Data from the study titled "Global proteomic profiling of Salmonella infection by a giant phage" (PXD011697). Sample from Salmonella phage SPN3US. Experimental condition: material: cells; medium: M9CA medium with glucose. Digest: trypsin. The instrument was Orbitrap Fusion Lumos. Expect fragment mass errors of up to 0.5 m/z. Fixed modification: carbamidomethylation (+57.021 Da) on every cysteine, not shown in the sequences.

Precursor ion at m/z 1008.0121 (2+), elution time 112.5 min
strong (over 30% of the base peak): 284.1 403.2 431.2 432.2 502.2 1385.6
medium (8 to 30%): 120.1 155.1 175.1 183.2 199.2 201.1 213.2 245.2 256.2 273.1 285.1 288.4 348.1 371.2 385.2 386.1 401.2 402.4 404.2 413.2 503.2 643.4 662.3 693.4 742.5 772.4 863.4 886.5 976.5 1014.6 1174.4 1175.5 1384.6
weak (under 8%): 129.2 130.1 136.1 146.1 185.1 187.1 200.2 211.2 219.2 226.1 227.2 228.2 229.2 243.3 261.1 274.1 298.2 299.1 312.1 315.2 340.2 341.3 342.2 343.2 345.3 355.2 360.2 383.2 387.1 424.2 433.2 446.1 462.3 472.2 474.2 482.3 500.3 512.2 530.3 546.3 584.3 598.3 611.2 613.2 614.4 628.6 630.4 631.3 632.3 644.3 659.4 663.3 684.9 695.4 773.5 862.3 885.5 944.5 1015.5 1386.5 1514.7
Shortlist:
* [+26.0157]-AGEFAEPICELELELLR (prob. 90%)
PTMs: an acetaldehyde adduct on the N-terminus
Calculated monoisotopic mass: 2014.0081 Da
Bonds covered: 13 of 16
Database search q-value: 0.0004
Observed mass: 2014.010 Da
Residues whose order the peaks leave open: A1-G2, P7-C9
Explained peaks:
b4	431.2
b3	284.1
a4	403.2
b5	502.2
b4 iso1	432.2
b2	155.1
y11	1384.6
y1	175.1
imm(F)	120.1
y3	401.2
y5	643.4
a3	256.2
b5 iso1	503.2
y6	772.4
b4-H2O	413.2
y11++	693.4
y8	1014.6
y2	288.4
b6	631.3
y6 iso1	773.5
y8 iso1	1015.5
y4	530.3
b6-H2O	613.2
y7	885.5
y4-H2O	512.2
y3-H2O	383.2
a5	474.2